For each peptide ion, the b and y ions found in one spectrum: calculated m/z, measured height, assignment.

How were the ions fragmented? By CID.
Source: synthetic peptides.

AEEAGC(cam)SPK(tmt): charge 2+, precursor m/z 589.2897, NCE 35
201.087 8 b2
330.130 9 b3
360.699 1 y4++
376.276 11 y1
389.210 2 y5++
401.167 11 b4
424.729 8 y6++
458.188 9 b5
473.328 100 y2
489.250 29 y7++
553.771 2 y8++
560.361 58 y3
618.219 22 b6
705.251 32 b7
720.391 18 y4
777.413 35 y5
802.304 2 b8
848.450 17 y6
977.492 3 y7

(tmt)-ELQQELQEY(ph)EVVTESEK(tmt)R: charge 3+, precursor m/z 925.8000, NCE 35
266.692 8 y2++
331.213 5 y3++
359.213 18 b1
374.729 13 y4++
439.251 8 y5++
472.297 24 b2
489.775 11 y6++
532.377 11 y2
539.309 11 y7++
588.843 16 y8++
600.355 24 b3
653.364 3 y9++
661.419 13 y3
728.414 26 b4
748.451 16 y4
774.879 24 y10++
839.400 29 y11++
857.457 47 b5
877.494 100 y5
903.430 53 y12++
959.972 42 y13++
970.541 32 b6
978.542 24 y6
1024.493 8 y14++
1077.610 21 y7
1088.522 8 y15++
1098.599 26 b7
1152.552 8 y16++
1176.679 18 y8
1209.094 18 y17++
1227.642 13 b8
1301.141 32 b17++
1305.721 8 y9
1470.672 3 b9
1599.714 5 b10
1677.793 5 y11
1698.782 5 b11
1797.851 5 b12

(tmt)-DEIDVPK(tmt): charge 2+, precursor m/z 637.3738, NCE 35
345.197 13 b1
376.276 25 y1
473.328 60 y2
474.240 36 b2
572.397 55 y3
587.324 12 b3
687.424 12 y4
702.351 100 b4
800.508 14 y5
801.419 37 b5
898.472 1 b6
929.551 7 y6